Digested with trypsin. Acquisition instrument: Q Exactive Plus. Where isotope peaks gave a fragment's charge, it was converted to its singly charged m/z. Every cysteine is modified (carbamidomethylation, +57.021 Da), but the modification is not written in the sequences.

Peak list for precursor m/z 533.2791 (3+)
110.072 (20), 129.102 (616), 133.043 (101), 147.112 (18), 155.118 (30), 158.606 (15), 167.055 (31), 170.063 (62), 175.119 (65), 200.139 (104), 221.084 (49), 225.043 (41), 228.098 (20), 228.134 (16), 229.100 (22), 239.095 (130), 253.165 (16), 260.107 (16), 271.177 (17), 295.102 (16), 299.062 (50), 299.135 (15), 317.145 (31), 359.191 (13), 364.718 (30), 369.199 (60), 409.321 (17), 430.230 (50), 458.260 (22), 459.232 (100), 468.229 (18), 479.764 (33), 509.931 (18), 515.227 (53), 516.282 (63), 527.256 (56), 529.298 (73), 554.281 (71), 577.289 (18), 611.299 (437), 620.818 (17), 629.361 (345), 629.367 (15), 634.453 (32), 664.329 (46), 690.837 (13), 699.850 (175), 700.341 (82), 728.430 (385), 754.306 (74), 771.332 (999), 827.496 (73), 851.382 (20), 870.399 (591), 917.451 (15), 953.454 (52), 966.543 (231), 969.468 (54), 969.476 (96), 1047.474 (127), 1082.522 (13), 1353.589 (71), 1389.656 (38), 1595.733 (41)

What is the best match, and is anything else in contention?
AKASSALVVCGGQGHR
How sure: near certain, 99%
Competing matches: nothing close

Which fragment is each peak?
y7 at 771.332, y8 at 870.399, y6 at 611.299, b8 at 728.430, b7 at 629.361, y14++ at 699.850, b2 at 200.139, imm(C(cam)) at 133.043, y7-NH3 at 754.306, b9 at 827.496, y5 at 554.281, y1 at 175.119, b6 at 516.282, y3 at 369.199, y9 at 969.468, y13++ at 664.329, int(ASSA) at 317.145, b8++ at 364.718, imm(H) at 110.072, b3 at 271.177, y12++ at 620.818, int(VC) at 260.107, b3-H2O at 253.165, y14-H2O++ at 690.837, int(SSAL) at 359.191